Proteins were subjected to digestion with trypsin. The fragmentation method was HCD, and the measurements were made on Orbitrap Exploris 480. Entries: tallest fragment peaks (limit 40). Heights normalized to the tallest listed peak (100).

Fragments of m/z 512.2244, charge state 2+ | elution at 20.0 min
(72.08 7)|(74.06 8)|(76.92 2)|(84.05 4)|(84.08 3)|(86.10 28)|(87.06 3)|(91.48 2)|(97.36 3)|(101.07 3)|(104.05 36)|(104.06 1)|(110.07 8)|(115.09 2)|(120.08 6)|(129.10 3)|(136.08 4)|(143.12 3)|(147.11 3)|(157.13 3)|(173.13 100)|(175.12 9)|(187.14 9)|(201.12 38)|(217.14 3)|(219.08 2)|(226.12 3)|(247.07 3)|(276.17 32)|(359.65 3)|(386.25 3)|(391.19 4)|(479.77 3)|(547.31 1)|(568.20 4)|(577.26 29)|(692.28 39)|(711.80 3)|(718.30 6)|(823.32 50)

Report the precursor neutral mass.
Taking the proton mass 1.00728 off the m/z and then multiplying by 2 gives 1022.434 Da.

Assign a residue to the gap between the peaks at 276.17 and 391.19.
For a gap of 115.02, the match is aspartate (D), with residue mass 115.03.

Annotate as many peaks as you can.
175.12: y1
276.17: y2
391.19: y3
577.26: y5
692.28: y6
823.32: y7
201.12: b2
173.13: a2
219.08: internal-MD-CO
247.07: internal-MD
74.06: immonium T
84.05: immonium E-H2O
86.10: immonium L/I
104.05: immonium M

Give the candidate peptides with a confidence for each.
SLMDGEDTR [secure]

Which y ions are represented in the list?
y1, y2, y3, y5, y6 and y7.

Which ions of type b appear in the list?
b2.

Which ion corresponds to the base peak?
The peak at m/z 173.13 comes from a2, that is, the first 2 residues (SL), charge 1+, minus CO.

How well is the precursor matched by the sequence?
theoretical_mz=512.2242; error=+0.4 ppm.